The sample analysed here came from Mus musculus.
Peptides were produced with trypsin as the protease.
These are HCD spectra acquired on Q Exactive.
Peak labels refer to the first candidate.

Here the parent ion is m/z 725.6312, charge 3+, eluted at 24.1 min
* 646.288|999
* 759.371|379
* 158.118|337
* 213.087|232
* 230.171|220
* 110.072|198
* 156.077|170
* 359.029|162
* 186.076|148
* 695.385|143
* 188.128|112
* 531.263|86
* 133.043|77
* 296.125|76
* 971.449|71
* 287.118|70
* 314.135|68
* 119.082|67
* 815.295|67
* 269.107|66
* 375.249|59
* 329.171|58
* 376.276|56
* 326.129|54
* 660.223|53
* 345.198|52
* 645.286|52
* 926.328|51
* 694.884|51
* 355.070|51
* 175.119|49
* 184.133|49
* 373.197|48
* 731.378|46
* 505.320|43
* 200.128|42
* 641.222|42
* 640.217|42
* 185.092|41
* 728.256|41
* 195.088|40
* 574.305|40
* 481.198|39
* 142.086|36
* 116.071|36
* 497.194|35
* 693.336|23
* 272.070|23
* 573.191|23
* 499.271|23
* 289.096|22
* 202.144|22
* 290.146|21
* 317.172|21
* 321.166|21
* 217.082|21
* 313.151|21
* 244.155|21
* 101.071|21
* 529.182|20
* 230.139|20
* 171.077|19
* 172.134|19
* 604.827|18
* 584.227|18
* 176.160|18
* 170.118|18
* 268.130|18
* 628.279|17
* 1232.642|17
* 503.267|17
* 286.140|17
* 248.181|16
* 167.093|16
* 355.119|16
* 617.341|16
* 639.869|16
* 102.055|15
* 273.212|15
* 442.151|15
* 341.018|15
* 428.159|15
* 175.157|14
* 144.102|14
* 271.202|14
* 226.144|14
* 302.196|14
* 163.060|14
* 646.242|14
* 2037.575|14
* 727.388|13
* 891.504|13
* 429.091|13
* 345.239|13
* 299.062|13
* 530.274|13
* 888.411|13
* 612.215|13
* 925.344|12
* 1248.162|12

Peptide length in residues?
Number of residues: 17.

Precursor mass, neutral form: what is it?
M = (m/z − 1.00728) × 3 = 2173.872 Da.

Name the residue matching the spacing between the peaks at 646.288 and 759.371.
It works out to 113.083, which fits leucine or isoleucine (L/I) (residue mass 113.084).

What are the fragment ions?
156.077 is y1+, 287.118 is y2+, 481.198 is y4+, 641.222 is y5+, 728.256 is y6+, 815.295 is y7+, 345.198 is b1+, 531.263 is b3+, 646.288 is b4+, 759.371 is b5+, 971.449 is b7+, 269.107 is y2-H2O+, 925.344 is y8-H2O+, 926.328 is y8-NH3+, 628.279 is b4-H2O+, 503.267 is a3+, 731.378 is a5+, 167.093 is GH-CO internal, 185.092 is PD-CO internal, 195.088 is GH internal, 213.087 is PD internal, 217.082 is DT internal, 289.096 is C(cam)Q internal, 296.125 is PDT-H2O internal, 314.135 is PDT internal, 326.129 is GHM internal, 355.119 is C(cam)GH internal, 442.151 is SC(cam)GH internal, 101.071 is immonium Q, 102.055 is immonium E, 110.072 is immonium H, 133.043 is immonium C(cam), 230.171 is tag ion

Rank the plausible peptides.
(tmt)-DGEDLPDTC(cam)QSSC(cam)GHMH
P(correct): 99%